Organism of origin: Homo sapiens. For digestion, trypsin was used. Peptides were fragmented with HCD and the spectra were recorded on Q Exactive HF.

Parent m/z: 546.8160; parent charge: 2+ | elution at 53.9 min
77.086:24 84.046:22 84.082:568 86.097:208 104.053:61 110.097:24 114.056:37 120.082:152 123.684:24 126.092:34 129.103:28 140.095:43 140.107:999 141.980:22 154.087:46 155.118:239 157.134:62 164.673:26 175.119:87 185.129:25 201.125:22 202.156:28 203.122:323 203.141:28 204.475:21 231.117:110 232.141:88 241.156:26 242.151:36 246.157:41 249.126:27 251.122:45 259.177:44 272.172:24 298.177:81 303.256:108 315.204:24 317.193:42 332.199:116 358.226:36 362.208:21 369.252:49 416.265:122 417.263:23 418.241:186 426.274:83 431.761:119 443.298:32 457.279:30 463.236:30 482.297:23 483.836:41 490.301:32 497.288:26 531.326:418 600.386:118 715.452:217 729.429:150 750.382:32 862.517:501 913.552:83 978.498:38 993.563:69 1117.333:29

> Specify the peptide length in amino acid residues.
9 residues in total.

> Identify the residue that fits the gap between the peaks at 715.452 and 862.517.
The spacing of 147.065 matches phenylalanine (F), whose residue mass is 147.068.

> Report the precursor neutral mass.
Mass (neutral) 1091.617 Da, computed as (m/z − 1.00728) × 2.

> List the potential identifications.
  VMFK[Propionyl]ITARA (0.90)

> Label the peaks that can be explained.
86.10  immonium L/I
104.05  immonium M
120.08  immonium F
203.12  a2
231.12  b2
246.16  y2
317.19  y3
358.23  y6^2
418.24  y4
431.76  y7^2
463.24  int(MFK[Propionyl])
497.29  y8^2
531.33  y5
715.45  y6
862.52  y7
993.56  y8

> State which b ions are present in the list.
b2.